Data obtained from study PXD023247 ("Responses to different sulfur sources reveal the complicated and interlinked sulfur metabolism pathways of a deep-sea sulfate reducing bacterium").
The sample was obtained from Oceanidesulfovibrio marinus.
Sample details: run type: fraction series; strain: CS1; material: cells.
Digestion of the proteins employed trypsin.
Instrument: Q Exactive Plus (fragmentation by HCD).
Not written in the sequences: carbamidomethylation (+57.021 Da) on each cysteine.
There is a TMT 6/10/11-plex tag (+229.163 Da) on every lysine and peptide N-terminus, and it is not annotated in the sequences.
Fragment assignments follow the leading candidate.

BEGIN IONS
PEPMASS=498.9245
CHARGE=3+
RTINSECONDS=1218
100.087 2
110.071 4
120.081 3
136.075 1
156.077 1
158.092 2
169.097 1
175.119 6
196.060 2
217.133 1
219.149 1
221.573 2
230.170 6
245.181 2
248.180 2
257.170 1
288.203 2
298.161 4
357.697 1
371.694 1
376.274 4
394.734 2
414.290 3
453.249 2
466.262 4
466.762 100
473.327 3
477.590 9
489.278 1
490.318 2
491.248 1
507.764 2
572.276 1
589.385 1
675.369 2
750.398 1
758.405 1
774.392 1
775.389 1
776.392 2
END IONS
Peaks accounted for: F immonium (120.081), y1-NH3+ (158.092), y1+ (175.119), intact tag (230.170), y2+ (288.203), parent-CH4SO+++ (477.590)
Putative peptide: RGPEFM[Oxidation]DELR [possible, 60%]